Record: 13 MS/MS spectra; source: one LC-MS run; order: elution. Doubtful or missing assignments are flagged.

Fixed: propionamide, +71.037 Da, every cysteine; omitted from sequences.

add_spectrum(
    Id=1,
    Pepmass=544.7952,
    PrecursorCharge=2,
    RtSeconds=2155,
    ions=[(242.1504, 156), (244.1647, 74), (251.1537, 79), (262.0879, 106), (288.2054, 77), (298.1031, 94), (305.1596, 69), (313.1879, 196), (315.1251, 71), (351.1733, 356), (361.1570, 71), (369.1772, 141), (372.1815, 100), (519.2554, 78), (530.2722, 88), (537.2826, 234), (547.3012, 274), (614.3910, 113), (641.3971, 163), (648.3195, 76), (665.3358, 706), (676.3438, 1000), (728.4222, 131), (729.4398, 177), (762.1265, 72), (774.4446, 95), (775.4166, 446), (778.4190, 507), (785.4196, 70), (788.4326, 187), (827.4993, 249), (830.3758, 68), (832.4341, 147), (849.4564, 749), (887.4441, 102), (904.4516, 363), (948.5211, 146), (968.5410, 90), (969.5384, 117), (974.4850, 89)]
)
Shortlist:
#1 CSVSAVNLPK [0.90]
PTMs: only the fixed ones
Fragment assignments: 244.16: y2+, 262.09: b2+, 361.16: b3+, 641.40: y6+, 728.42: y7+, 827.50: y8+

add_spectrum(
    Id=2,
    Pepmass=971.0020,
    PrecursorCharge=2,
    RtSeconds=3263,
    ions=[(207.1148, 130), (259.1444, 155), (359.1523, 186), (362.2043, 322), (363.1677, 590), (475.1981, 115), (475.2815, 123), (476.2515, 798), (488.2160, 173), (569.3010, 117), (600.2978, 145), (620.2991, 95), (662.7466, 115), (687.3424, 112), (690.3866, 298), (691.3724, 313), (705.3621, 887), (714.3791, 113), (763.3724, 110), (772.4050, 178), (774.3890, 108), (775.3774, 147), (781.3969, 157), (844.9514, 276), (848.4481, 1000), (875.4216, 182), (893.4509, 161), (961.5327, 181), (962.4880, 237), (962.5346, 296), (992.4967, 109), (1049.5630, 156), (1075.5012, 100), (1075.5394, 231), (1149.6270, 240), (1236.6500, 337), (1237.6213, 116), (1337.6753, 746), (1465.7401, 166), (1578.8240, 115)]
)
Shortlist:
#1 SFQIQTSTSLGTSQISQK [0.99]
PTMs: none
Fragment assignments: 207.11: a2+, 362.20: y3+, 363.17: b3+, 475.28: y4+, 476.25: b4+, 687.34: b6-H2O+, 690.39: y6+, 705.36: b6+, 774.39: b7-H2O+, 775.38: b7-NH3+, 781.40: y15-NH3++, 844.95: y16-H2O++, 848.45: y8+, 875.42: b8-H2O+, 893.45: b8+, 961.53: y9+, 962.49: precursor-NH3++, 1075.54: b10-H2O+, 1149.63: y11+, 1236.65: y12+, 1337.68: y13+, 1465.74: y14+, 1578.82: y15+

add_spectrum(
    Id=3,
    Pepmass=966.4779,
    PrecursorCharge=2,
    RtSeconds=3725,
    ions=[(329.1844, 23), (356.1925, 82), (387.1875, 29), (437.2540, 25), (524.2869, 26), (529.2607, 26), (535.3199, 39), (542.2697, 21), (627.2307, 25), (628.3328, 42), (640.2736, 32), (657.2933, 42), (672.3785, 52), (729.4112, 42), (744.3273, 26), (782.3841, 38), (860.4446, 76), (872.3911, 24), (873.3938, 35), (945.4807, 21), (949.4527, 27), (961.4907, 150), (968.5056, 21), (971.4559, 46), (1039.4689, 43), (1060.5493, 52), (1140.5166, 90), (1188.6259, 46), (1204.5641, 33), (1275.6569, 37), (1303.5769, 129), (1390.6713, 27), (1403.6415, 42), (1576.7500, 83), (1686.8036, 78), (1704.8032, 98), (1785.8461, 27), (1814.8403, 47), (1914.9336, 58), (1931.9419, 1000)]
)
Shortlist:
#1 VQQWDSQVTMGHLFQK [0.99]
PTMs: none
Fragment assignments: 356.19: b3+, 535.32: y4+, 542.27: b4+, 640.27: b5-NH3+, 657.29: b5+, 672.38: y5+, 729.41: y6+, 744.33: b6+, 860.44: y7+, 872.39: b7+, 961.49: y8+, 971.46: b8+, 1060.55: y9+, 1188.63: y10+, 1275.66: y11+, 1390.67: y12+, 1576.75: y13+, 1686.80: y14-H2O+, 1704.80: y14+, 1785.85: b15+, 1814.84: y15-H2O+, 1931.94: precursor+

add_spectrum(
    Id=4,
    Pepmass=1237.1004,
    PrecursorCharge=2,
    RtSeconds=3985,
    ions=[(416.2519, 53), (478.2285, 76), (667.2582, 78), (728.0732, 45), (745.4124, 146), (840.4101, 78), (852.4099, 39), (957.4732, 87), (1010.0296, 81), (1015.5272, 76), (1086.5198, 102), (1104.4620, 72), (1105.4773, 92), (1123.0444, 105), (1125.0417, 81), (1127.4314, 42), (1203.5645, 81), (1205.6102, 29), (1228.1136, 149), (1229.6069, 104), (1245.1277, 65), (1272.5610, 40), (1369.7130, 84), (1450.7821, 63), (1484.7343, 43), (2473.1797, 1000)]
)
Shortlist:
#1 LDPTCLGM(+15.99)ADPASVGNVETVPATK [0.90]
PTMs: oxidation on M8
Fragment assignments: 416.25: y4+, 745.41: y7+, 1015.53: y10+, 1104.46: b10+, 1123.04: y22++, 1228.11: precursor-H2O++, 1272.56: b12+, 1369.71: y14+, 1484.73: y15+, 2473.18: precursor+

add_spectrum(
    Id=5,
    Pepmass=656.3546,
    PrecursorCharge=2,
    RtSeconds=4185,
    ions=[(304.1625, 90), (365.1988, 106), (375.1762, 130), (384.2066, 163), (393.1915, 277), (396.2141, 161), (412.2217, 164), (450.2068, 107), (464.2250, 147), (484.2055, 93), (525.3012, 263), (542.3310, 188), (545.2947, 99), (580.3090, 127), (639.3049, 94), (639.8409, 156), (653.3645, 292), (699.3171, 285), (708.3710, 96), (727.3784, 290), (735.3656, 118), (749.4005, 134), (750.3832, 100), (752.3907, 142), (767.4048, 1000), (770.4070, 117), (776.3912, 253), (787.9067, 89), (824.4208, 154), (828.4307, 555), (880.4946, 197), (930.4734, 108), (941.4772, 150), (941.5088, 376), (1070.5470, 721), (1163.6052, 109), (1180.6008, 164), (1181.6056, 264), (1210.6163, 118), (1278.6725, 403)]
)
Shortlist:
#1 LQELTFLYER [0.99]
PTMs: none
Fragment assignments: 304.16: y2+, 580.31: y4+, 727.38: y5+, 828.43: y6+, 941.51: y7+, 1070.55: y8+, 1180.60: y9-H2O+

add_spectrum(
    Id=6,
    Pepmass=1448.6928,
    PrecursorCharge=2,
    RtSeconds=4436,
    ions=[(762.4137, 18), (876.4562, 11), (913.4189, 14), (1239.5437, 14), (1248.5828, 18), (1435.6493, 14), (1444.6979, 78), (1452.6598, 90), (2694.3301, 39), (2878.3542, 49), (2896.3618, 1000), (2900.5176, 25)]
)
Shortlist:
#1 LLNQEEGEYYNVPVADADNCSLLQK [0.90]
PTMs: only the fixed ones
Fragment assignments: 762.41: y6+, 876.46: y7+, 913.42: b8+, 1239.54: b10+, 1248.58: y11+, 1444.70: y13+, 1452.66: b12+, 2896.36: precursor+

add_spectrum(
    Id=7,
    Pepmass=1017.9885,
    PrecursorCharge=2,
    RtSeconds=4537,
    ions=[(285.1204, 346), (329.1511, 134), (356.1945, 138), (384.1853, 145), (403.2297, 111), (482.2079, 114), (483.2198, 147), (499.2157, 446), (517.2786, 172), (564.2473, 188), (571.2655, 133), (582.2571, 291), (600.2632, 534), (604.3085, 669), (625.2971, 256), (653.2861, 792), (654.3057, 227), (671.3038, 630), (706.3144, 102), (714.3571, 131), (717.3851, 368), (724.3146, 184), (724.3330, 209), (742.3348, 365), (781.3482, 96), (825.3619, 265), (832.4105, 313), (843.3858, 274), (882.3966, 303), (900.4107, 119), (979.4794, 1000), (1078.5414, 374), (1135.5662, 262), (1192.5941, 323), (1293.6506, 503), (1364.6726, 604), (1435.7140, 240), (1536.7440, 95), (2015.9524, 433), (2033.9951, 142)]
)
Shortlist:
#1 DAGATPSAAGAPASAPGEPRQR [0.60]
#2 other [0.40]
Fragment assignments: 384.19: int(PSAAG), 582.26: b7-H2O+, 600.26: b7+, 653.29: b8-H2O+, 671.30: b8+, 724.33: b9-H2O+, 742.33: b9+, 781.35: b10-H2O+, 1293.65: y13+, 1435.71: y15+

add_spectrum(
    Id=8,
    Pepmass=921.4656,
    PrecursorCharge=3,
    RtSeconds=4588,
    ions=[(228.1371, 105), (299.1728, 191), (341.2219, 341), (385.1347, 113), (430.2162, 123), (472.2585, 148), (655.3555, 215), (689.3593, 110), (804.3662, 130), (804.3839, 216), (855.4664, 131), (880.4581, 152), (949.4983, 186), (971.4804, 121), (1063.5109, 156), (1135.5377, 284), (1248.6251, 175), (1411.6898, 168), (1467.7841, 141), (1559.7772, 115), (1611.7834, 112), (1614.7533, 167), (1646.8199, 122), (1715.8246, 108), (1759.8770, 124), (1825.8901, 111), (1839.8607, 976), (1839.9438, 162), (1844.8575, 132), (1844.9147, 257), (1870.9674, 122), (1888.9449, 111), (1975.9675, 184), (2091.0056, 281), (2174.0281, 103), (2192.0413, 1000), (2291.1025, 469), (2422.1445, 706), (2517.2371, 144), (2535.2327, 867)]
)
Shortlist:
#1 VQLMVTDSELSNQFSIDTVGSHGAVK [0.99]
PTMs: none
Fragment assignments: 228.14: b2+, 341.22: b3+, 472.26: b4+, 655.36: y7+, 855.47: y9+, 880.46: y17++, 1559.78: y15+, 1646.82: y16+, 1759.88: y17+, 1888.94: y18+, 1975.97: y19+, 2091.01: y20+, 2174.03: y21-H2O+, 2192.04: y21+, 2291.10: y22+, 2422.14: y23+, 2517.24: b24+, 2535.23: y24+

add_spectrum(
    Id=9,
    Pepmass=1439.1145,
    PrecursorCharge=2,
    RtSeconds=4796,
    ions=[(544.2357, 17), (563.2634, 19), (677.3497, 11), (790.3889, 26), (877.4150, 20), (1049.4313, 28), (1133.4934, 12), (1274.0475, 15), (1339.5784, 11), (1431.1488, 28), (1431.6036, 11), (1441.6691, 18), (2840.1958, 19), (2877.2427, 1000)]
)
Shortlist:
#1 EAQNTCAM(+15.99)LTTFNEIDMSNIQEMR [0.55]
#2 other [0.45]
Fragment assignments: 544.24: b5+, 563.26: y4+, 790.39: y6+, 877.42: y7+, 1049.43: b9+, 2877.24: precursor+

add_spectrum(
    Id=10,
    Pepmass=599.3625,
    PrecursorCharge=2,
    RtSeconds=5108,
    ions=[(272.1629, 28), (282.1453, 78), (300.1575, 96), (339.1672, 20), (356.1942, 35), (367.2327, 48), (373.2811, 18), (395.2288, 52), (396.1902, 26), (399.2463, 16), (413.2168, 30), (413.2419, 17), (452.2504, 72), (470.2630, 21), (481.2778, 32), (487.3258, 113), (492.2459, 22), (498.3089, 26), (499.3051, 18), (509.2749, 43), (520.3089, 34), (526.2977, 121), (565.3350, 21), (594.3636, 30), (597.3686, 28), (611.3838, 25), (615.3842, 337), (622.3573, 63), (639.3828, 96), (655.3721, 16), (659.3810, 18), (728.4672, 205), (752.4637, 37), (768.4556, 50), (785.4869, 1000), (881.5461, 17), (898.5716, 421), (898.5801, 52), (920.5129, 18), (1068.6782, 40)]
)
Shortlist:
#1 EGLLGLQNLLK [0.99]
PTMs: none
Fragment assignments: 272.16: a3+, 282.15: b3-H2O+, 300.16: b3+, 356.19: int(LQN), 373.28: y3+, 395.23: b4-H2O+, 413.22: int(GLQN), 413.24: b4+, 452.25: b5-H2O+, 470.26: b5+, 487.33: y4+, 565.34: b6-H2O+, 615.38: y5+, 728.47: y6+, 768.46: y7-NH3+, 785.49: y7+, 881.55: y8-NH3+, 898.57: y8+, 920.51: b9-H2O+, 1068.68: y10+

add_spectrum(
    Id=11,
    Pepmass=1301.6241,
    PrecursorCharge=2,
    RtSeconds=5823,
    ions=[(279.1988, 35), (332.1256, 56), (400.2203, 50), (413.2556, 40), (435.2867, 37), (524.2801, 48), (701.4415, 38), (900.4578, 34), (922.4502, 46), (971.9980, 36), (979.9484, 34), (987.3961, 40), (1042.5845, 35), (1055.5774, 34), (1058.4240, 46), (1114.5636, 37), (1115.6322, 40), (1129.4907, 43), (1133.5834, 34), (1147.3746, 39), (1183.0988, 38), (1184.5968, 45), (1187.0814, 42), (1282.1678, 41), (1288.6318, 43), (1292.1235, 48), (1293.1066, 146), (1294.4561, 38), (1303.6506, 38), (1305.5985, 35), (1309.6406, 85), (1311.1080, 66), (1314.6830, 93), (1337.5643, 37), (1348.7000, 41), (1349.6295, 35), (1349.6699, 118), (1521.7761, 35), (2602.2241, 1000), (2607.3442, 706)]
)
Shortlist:
#1 CYVDM(+15.99)STVDADTVTELAQVIVSR [0.60]
#2 other [0.40]
Fragment assignments: 701.44: y6+, 900.46: y17-NH3++, 1115.63: y10+, 1293.11: precursor-NH3++, 2602.22: precursor+

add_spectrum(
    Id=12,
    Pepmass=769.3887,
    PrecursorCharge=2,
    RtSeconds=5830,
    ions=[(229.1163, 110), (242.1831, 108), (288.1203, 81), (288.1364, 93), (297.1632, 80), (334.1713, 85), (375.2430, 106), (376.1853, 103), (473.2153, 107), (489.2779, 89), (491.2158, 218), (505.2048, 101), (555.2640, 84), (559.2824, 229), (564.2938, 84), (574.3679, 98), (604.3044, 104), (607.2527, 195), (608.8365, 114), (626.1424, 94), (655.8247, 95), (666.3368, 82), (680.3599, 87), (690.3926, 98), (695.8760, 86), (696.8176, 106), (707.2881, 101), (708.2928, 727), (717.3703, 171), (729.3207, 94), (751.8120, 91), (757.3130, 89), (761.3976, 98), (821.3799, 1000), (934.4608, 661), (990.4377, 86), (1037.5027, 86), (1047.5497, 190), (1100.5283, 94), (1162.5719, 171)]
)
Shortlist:
#1 DLFDLILTCEER [0.99]
PTMs: only the fixed ones
Fragment assignments: 229.12: b2+, 376.19: b3+, 491.22: b4+, 604.30: b5+, 607.25: y4+, 708.29: y5+, 717.37: b6+, 821.38: y6+, 934.46: y7+, 1047.55: y8+, 1162.57: y9+

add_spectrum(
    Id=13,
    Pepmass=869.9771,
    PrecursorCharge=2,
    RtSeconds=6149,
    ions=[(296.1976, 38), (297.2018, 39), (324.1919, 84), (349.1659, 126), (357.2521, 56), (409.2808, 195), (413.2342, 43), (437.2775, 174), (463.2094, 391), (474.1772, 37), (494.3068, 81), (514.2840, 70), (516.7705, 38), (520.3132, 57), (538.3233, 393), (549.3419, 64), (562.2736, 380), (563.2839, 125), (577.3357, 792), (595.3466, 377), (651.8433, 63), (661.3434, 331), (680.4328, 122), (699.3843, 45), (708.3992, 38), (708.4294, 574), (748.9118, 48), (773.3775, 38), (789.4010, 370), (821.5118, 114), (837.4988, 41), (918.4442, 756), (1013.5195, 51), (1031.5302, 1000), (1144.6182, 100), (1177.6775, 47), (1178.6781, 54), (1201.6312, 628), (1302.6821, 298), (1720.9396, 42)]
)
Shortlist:
#1 (-17.03)-QIVLTGILEQVVNCR [0.99]
PTMs: cyclisation to pyroglutamate on the N-terminus
Fragment assignments: 296.20: a3+, 324.19: b3+, 349.17: y2+, 409.28: a4+, 437.28: b4+, 463.21: y3+, 520.31: b5-H2O+, 538.32: b5+, 562.27: y4+, 577.34: b6-H2O+, 595.35: b6+, 651.84: y11++, 661.34: y5+, 680.43: a7+, 699.38: y12-H2O++, 708.40: y12++, 708.43: b7+, 748.91: y13-H2O++, 789.40: y6+, 821.51: b8+, 918.44: y7+, 1013.52: y8-H2O+, 1031.53: y8+, 1144.62: y9+, 1177.68: b11+, 1178.68: b11+ 13C, 1201.63: y10+, 1302.68: y11+

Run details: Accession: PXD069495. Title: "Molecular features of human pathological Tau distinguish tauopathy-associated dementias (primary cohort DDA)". Taxonomy: Homo sapiens. Sample conditions: material: cerebral cortex; clinical group: chronic traumatic encephalopathy; extract: sarkosyl-insoluble fraction. Protein digestion was performed with trypsin. The instrument used was timsTOF Pro.